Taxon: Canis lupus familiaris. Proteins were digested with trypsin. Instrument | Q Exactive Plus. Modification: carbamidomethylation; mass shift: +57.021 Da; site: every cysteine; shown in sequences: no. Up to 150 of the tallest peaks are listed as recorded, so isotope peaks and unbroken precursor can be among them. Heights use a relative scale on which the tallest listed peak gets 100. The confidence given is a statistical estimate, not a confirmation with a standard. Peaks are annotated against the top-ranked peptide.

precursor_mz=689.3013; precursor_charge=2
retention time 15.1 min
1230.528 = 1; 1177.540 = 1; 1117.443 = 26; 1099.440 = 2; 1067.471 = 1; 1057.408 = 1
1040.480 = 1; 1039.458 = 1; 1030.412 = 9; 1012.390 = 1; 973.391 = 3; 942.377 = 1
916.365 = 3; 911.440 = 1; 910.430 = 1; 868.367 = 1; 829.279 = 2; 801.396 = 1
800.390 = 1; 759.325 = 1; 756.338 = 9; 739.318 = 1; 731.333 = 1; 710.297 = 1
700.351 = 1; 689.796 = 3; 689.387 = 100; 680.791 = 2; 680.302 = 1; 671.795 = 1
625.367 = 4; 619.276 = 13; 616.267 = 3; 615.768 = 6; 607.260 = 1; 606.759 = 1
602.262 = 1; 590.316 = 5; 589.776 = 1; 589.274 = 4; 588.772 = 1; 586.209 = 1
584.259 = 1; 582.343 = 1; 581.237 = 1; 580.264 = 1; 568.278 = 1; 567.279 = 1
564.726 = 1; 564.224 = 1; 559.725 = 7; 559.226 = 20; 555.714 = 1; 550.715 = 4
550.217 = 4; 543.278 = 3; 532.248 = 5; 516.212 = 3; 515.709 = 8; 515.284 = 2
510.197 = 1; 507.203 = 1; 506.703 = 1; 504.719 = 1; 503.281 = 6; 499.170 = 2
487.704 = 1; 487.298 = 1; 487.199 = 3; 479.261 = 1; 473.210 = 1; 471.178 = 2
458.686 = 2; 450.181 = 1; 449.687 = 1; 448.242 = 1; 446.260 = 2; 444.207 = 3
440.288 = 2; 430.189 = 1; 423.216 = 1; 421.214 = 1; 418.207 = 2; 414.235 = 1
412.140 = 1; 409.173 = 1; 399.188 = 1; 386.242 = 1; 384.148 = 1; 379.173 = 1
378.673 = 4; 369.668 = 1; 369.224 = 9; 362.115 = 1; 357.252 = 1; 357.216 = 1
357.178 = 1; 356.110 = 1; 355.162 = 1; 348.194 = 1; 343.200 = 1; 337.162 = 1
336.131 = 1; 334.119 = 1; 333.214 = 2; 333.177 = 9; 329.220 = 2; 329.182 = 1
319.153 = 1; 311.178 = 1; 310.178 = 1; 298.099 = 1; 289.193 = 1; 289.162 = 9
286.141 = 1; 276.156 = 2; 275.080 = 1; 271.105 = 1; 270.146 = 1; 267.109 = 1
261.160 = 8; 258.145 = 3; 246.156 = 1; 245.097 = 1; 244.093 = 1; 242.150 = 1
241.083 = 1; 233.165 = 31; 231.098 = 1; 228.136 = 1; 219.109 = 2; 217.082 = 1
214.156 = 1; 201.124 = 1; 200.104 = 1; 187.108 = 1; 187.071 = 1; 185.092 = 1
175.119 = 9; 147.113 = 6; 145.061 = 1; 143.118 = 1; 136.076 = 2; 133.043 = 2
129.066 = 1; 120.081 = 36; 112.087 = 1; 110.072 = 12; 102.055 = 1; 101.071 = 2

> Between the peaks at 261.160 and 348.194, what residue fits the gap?
The peaks are 87.034 apart, matching serine (S) with residue mass 87.032.

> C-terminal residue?
That is arginine (R).

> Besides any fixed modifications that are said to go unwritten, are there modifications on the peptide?
No.

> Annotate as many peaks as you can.
102.055	Imm-E
110.072	Imm-H
112.087	Imm-R-NH3
120.081	Imm-F
133.043	Imm-C(cam)
145.061	int(SG)
175.119	y1+
201.124	int(LS)
233.165	a2+
244.093	int(NE)
258.145	int(LSG)
261.160	b2+
275.080	int(GGC)
289.162	y2+
298.099	int(CH)
348.194	b3+
362.115	int(SGGC)
369.668	y6-H2O++
378.673	y6++
379.173	y6++ isotope
412.140	int(GGCH)
418.207	y3+
449.687	y7-H2O++
458.686	y7++
487.199	y8++
487.704	y8++ isotope
499.170	int(CHSN)
506.703	y9-H2O++
515.709	y9++
516.212	y9++ isotope
532.248	y4+
550.217	y10-H2O++
550.715	y10-H2O++ isotope
559.226	y10++
559.725	y10++ isotope
606.759	y11-H2O++
607.260	y11-H2O++ isotope
615.768	y11++
616.267	y11++ isotope
619.276	y5+
680.302	prec-H2O++
680.791	prec-NH3++
731.333	a7+
739.318	y6-NH3+
756.338	y6+
759.325	b7+
916.365	y7+
973.391	y8+
1030.412	y9+
1099.440	y10-H2O+
1117.443	y10+
1230.528	y11+

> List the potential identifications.
#1 FLSGGCHSNENR (confidence 99%)